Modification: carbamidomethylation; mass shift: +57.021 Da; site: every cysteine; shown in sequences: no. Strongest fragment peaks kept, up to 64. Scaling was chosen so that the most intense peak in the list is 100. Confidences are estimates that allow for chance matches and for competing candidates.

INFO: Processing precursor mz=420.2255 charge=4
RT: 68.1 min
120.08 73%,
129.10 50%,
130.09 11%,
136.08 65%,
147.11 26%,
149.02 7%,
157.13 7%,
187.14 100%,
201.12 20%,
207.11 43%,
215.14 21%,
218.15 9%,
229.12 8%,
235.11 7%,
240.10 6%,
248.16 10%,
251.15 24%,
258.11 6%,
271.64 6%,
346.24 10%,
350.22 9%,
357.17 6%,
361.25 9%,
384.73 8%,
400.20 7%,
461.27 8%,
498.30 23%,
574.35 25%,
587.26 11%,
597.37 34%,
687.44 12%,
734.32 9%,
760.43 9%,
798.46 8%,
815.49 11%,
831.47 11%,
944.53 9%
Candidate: LKDDDFIAYVHLTK
Confidence: 0.99
Modified residues: none
Theoretical neutral mass: 1676.8774 Da
Explained intensity: 77%
Bond coverage: 9 of 13
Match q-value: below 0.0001
Source protein: DUF1003 domain-containing protein (IGS65_001795, A0AAX1K3G9)
Position in protein: 46-59
Precursor neutral mass: 1676.873 Da
Matched peaks: 147.11 y(1), 248.16 y(2), 361.25 y(3), 498.30 y(4), 597.37 y(5), 760.43 y(6), 831.47 y(7), 587.26 b(5), 734.32 b(6), 129.10 y(1)-H2O, 130.09 y(1)-NH3, 187.14 int LT-CO, 207.11 int AY-CO, 215.14 int LT, 235.11 int AY, 251.15 int HL, 350.22 int VHL, 400.20 int YVH, 120.08 imm F, 136.08 imm Y

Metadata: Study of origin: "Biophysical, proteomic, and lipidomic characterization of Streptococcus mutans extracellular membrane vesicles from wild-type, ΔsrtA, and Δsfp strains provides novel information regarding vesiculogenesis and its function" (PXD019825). The sample comes from Streptococcus mutans serotype C. The peptides come from proteins digested with trypsin. Instrument: Q Exactive HF.